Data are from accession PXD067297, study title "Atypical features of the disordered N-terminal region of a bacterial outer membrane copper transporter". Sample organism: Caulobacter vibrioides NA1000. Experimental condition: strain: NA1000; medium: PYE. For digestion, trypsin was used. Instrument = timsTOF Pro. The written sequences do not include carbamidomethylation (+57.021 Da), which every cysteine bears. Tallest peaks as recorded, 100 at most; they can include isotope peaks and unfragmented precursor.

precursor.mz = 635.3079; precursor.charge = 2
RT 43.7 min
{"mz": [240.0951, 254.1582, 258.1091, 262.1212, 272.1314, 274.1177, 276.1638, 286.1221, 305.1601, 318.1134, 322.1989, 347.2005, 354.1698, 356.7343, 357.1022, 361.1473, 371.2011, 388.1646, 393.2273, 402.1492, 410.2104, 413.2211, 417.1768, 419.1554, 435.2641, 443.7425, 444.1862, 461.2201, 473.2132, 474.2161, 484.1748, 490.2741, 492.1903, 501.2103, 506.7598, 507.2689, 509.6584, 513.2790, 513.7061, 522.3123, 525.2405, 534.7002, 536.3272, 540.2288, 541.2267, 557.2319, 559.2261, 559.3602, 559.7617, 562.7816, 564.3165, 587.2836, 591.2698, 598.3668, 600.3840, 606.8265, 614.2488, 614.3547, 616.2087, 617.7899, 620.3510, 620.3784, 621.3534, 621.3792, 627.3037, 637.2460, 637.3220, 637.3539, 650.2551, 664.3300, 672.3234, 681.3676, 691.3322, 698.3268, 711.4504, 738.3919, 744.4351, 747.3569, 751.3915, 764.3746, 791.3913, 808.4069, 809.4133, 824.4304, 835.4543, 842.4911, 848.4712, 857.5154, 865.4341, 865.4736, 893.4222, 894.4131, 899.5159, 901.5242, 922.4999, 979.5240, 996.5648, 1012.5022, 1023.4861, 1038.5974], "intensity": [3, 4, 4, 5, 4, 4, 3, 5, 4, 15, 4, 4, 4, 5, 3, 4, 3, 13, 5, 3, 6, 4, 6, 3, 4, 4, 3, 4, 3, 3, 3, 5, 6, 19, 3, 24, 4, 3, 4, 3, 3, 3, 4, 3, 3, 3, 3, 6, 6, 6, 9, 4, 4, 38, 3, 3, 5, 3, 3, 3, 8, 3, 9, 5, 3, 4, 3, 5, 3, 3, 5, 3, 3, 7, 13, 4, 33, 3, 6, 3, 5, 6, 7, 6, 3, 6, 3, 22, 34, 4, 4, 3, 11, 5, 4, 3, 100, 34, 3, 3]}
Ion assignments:
b2-H2O	240.0951
b2	258.1091
y2-NH3	305.1601
y3	393.2273
b4-H2O	444.1862
b5-H2O	501.2103
y9++	506.7598
y4	507.2689
y5	620.3510
b6	650.2551
y6	751.3915
y7-NH3	791.3913
y7	808.4069
y8	865.4341
y9	1012.5022
Proposed peptide: EQFGGMLNAFR
Posterior probability: 99%
Modified residues: none; Formula: C56H84N16O16S; Precursor error: +3.2 ppm; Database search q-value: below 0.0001; Protein: Aspartate--tRNA(Asp/Asn) ligase (aspS, Q9A734); Position in protein: 532-542; Cleavage: one end was not made by the enzyme